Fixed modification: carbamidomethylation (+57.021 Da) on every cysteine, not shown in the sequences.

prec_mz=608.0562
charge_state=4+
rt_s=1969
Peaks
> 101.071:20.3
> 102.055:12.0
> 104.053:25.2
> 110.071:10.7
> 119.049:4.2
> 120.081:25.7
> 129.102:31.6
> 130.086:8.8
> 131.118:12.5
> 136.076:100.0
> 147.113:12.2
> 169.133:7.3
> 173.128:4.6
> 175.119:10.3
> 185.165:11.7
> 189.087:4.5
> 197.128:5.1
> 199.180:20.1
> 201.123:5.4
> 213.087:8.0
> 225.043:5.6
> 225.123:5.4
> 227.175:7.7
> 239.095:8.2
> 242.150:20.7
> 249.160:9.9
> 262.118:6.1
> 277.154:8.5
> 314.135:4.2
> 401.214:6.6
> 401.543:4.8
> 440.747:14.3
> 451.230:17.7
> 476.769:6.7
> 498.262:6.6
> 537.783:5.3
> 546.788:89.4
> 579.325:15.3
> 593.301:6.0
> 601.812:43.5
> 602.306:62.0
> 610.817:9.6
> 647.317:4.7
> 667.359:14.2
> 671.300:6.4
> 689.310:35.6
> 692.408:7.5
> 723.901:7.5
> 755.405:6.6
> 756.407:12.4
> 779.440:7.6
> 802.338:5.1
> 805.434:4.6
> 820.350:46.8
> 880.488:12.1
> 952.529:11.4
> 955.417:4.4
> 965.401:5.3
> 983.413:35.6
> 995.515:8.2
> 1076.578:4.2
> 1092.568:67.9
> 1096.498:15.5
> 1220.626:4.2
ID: KGGETSEMYLIQPDTSIKP[Oxidation]YR (confidence 75%)
Assigned peaks: 175.119 y1+, 451.230 y3+, 579.325 y4+, 692.408 y5+, 779.440 y6+, 880.488 y7+, 440.747 y7++, 995.515 y8+, 498.262 y8++, 1092.568 y9+, 546.788 y9++, 1220.626 y10+, 610.817 y10++, 667.359 y11++, 723.901 y12++, 805.434 y13++, 689.310 b7+, 820.350 b8+, 983.413 b9+, 1096.498 b10+, 537.783 y9-H2O++, 601.812 y10-H2O++, 602.306 y10-NH3++, 671.300 b7-H2O+, 802.338 b8-H2O+, 965.401 b9-H2O+, 955.417 a9+, 173.128 internal-SI-CO, 189.087 internal-TS, 199.180 internal-LI-CO, 201.123 internal-SI, 213.087 internal-PD, 227.175 internal-LI, 242.150 internal-IQ, 249.160 internal-YL-CO, 277.154 internal-YL, 314.135 internal-PDT, 101.071 imm Q, 102.055 imm E, 104.053 imm M, 136.076 imm Y

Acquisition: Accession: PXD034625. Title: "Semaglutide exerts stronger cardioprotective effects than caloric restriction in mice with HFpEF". The sample is from Mus musculus. Aged female mice were fed a high-fat diet with angiotensin II infusion to model HFpEF, then treated with semaglutide, vehicle or pair feeding, and compared with chow controls. Left ventricle and plasma proteomes were measured. The sample: material: blood plasma. The enzyme used for digestion was trypsin. Frag. method: HCD.